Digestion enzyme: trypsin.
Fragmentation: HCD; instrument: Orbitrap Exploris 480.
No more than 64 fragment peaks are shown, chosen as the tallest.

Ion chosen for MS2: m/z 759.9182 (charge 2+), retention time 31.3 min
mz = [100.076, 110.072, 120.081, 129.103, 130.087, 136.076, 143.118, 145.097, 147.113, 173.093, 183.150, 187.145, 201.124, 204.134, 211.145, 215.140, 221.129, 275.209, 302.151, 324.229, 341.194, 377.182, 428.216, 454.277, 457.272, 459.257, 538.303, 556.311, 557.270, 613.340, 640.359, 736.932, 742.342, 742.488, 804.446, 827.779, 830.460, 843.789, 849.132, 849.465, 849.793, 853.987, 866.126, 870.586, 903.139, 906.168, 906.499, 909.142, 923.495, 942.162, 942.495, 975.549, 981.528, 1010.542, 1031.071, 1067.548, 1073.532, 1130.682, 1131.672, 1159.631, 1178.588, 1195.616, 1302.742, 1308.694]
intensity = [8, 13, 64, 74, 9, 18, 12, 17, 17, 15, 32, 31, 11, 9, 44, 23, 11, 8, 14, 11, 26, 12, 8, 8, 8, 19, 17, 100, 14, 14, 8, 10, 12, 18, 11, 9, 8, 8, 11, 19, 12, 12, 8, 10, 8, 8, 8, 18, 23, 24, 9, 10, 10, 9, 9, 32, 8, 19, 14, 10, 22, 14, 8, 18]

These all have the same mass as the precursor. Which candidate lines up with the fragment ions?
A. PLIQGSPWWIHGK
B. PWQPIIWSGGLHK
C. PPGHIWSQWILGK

A, peptide PLIQGSPWWIHGK. Matches (b and y ions) = 11 for A, 2 for B and 2 for C.

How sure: very strong, 99%
Ions assigned: 110.072 = immonium H; 129.103 = y1-H2O; 130.087 = y1-NH3; 147.113 = y1; 183.150 = a2; 204.134 = y2; 211.145 = b2; 324.229 = b3; 341.194 = y3; 454.277 = y4; 640.359 = y5; 923.495 = y7; 1067.548 = y9; 1178.588 = y10-NH3; 1195.616 = y10; 1308.694 = y11